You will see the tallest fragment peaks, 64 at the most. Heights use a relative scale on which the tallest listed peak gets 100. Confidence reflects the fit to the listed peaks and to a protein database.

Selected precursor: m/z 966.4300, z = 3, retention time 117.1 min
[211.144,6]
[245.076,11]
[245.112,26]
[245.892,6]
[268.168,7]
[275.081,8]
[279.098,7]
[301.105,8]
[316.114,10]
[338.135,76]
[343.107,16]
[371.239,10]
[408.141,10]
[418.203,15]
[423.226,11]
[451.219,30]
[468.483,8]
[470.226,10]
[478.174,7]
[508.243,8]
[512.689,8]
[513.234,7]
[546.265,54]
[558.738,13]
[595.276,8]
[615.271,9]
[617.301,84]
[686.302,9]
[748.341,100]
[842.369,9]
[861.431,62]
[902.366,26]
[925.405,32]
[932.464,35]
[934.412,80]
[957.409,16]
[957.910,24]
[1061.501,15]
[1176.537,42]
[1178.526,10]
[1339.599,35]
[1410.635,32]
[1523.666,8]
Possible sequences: {"QEPLGSDSEGVNC(+57.02)LAYDEAIMAQQDR selected as M+1": "80%", "Q(+0.98)EPLGSDSEGVNC(+57.02)LAYDEAIMAQQDR": "10%"}
Deamidation and a 13C precursor both add about 1 Da.
Protein match: Ubiquitin thioesterase OTUB1 (OTUB1, Q96FW1) | Protein positions: 11-36 | Neutral mass: 2896.268 Da (M+1 peak)
Peaks accounted for, taking the likeliest candidate: 748.34: y6; 617.30: y5; 338.14: b3-NH3; 861.43: y7; 546.27: y4; 1176.54: y10; 1339.60: y11; 932.46: y8; 925.41: b9-H2O; 1410.64: y12; 451.22: b4-NH3; 418.20: y3; 1061.50: y9; 245.08: internal DE; 408.14: internal YDE; 470.23: internal PLGSD; 316.11: internal DEA; 842.37: y14^2; 508.24: b5-NH3; 595.28: b6-NH3; 275.08: internal NC(+57.02); 279.10: internal YD; 268.17: internal PLG; 211.14: internal PL

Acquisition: The analysed material came from Homo sapiens. Conditions of this sample: material: erythroid cells differentiated from umbilical cord blood; fraction: SCX fraction 2; method: label-free, Q Exactive. Cleaved with trypsin. Fragmentation mode: HCD.